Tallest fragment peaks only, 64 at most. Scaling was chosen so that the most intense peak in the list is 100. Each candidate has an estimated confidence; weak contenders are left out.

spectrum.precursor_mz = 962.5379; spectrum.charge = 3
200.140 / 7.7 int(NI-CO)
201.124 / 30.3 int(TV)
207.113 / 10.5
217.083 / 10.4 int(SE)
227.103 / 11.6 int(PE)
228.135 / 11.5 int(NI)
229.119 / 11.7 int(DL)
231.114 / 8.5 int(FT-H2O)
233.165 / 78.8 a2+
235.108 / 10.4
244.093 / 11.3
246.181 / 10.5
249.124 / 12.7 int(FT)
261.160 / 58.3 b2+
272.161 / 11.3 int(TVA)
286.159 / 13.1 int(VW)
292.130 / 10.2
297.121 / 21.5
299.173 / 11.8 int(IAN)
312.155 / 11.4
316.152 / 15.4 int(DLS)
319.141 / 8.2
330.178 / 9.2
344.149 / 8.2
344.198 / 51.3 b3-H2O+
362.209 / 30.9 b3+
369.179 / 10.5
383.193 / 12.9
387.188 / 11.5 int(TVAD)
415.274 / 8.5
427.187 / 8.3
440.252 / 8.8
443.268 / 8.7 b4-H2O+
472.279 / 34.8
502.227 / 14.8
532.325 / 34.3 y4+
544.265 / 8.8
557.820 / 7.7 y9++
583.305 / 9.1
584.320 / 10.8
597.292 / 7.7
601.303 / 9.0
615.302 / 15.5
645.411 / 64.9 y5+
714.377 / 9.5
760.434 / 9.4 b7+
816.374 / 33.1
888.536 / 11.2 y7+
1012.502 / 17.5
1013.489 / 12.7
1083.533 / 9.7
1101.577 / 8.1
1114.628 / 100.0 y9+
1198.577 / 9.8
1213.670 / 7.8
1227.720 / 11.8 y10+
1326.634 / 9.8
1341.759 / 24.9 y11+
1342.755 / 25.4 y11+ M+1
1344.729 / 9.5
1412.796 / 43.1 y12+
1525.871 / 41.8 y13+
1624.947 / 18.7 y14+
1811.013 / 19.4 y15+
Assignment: LFTVADLSEVWVIANIPEKDIPFIR (very high, 99%)
Modifications: none | Calculated mass: 2884.5739 Da | Mass error: +6.2 ppm | Matched intensity: 67% | Bond coverage: 13 of 24 | Protein match: Putative Heavy metal efflux system, membrane fusion protein (NITMOv2_2615, A0A0K2GDK0) | Location: 272-296 | Organism: Nitrospira moscoviensis | Order not fixed by the main ion series: L1-F2, V4-L7, S8-V10, P17-E18, K19-D20, P22-R25

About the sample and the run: In terms of species, the sample is from Nitrospira moscoviensis. Conditions of this sample: strain: M-1; genome: NZ_CP011801.1; material: cells; medium: NOB mineral salts medium with nitrite; setting: membrane bioreactor, steady state; extract: membrane protein fraction (DDM solubilised). Digestion of the proteins employed trypsin. Spectra were acquired on Q Exactive.